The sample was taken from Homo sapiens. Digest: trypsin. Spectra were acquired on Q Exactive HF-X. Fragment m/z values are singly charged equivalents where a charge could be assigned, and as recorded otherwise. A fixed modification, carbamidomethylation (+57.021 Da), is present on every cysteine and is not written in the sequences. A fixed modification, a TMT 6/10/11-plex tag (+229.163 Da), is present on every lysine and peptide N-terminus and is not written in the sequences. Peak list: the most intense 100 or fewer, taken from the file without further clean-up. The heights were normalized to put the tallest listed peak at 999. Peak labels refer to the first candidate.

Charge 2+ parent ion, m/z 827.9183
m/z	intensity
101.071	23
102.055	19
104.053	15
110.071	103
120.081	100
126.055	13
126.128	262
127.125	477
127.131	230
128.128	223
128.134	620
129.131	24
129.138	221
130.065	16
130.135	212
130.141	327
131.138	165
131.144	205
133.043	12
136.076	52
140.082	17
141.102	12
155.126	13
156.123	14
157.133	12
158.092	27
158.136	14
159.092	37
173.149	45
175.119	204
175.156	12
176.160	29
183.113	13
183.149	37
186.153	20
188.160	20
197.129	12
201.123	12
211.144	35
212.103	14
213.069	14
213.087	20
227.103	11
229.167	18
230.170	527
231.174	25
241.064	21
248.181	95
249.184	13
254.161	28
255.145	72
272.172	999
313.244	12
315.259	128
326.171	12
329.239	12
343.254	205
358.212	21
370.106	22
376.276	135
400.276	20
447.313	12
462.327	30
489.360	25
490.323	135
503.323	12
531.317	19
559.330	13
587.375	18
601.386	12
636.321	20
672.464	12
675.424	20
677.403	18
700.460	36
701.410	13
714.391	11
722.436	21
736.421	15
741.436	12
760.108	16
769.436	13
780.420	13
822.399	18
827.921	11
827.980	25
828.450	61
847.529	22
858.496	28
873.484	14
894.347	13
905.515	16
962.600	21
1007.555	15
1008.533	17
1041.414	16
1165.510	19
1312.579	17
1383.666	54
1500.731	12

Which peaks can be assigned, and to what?
175.12 = y1 | 272.17 = y2 | 1165.51 = y9 | 1312.58 = y10 | 343.25 = b1 | 490.32 = b2 | 587.38 = b3 | 700.46 = b4 | 847.53 = b5 | 1007.56 = b6 | 1383.67 = b9 | 158.09 = y1-NH3 | 254.16 = y2-H2O | 255.15 = y2-NH3 | 315.26 = a1 | 462.33 = a2 | 672.46 = a4 | 827.92 = precursor^2+ | 183.15 = PL-CO internal | 211.14 = PL internal | 213.09 = DP internal | 358.21 = FPL internal | 120.08 = immonium F | 133.04 = immonium C(cam) | 230.17 = cleaved tag | 126.13 = reporter ion | 127.13 = reporter ion | 127.13 = reporter ion | 128.13 = reporter ion | 128.13 = reporter ion | 129.13 = reporter ion | 129.14 = reporter ion | 130.14 = reporter ion | 130.14 = reporter ion | 131.14 = reporter ion | 131.14 = reporter ion | 231.17 = cleaved tag isotope

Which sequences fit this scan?
#1 IFPLFCTCDPR: 0.99

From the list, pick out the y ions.
y1, y2, y9 and y10.